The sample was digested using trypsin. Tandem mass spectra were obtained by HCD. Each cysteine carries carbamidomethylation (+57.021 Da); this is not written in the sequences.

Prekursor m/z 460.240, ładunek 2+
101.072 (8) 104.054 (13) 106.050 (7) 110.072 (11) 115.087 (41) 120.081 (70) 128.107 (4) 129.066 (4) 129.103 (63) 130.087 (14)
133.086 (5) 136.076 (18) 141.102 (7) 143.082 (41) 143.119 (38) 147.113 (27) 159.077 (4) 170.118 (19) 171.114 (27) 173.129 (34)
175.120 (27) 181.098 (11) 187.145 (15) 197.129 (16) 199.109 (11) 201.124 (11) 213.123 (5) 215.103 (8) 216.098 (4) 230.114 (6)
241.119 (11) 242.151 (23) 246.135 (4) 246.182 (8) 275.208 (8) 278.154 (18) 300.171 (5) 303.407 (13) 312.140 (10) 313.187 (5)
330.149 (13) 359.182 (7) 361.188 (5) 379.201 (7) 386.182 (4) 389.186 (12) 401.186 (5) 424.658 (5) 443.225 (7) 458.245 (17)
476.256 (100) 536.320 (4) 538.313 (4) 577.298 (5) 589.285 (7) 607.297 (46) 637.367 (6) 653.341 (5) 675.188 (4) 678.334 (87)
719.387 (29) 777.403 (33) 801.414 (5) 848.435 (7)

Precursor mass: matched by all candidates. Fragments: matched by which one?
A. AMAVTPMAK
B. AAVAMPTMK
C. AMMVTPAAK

The answer is B.

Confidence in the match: 99%
Labelled peaks:
147.113	y1+
278.154	y2+
379.201	y3+
476.256	y4+
607.297	y5+
678.334	y6+
777.403	y7+
848.435	y8+
143.082	b2+
242.151	b3+
313.187	b4+
129.103	y1-H2O+
130.087	y1-NH3+
361.188	y3-H2O+
458.245	y4-H2O+
589.285	y5-H2O+
115.087	a2+
143.119	internal AV-CO
171.114	internal AV
181.098	internal PT-H2O
199.109	internal PT
312.140	internal MPT-H2O
330.149	internal MPT
401.186	internal AMPT
104.054	M immonium